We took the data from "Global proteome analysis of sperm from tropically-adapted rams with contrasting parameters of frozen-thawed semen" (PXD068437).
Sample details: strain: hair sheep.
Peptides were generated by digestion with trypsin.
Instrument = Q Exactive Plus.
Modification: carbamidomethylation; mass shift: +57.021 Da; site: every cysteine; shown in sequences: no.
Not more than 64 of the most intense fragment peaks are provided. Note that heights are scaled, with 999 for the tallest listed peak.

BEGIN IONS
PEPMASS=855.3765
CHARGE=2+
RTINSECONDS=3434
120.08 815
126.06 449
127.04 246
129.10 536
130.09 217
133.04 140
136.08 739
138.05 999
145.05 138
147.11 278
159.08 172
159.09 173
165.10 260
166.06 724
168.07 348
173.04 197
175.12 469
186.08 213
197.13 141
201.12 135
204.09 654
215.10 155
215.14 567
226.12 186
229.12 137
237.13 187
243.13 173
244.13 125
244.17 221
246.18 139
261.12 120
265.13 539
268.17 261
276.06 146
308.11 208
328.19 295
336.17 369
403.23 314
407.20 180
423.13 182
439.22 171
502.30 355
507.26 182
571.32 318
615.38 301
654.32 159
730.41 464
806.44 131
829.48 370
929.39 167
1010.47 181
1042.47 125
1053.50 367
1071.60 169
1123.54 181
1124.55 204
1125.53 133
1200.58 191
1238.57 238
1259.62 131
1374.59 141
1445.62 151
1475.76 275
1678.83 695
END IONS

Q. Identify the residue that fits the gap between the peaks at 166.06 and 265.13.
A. gap=99.07; residue=valine (V); residue mass=99.07

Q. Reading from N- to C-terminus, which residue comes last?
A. K = lysine.

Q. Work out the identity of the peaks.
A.
147.11: y1+
507.26: y4+
654.32: y5+
929.39: y7+
1042.47: y8+
1374.59: y11+
1445.62: y12+
166.06: b1+
265.13: b2+
336.17: b3+
407.20: b4+
129.10: y1-H2O+
130.09: y1-NH3+
237.13: a2+
423.13: internal-CDF
120.08: imm. F
133.04: imm. C(cam)

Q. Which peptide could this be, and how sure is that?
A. {"[Formyl]-HVAACTLCDFCSLK": "85%"}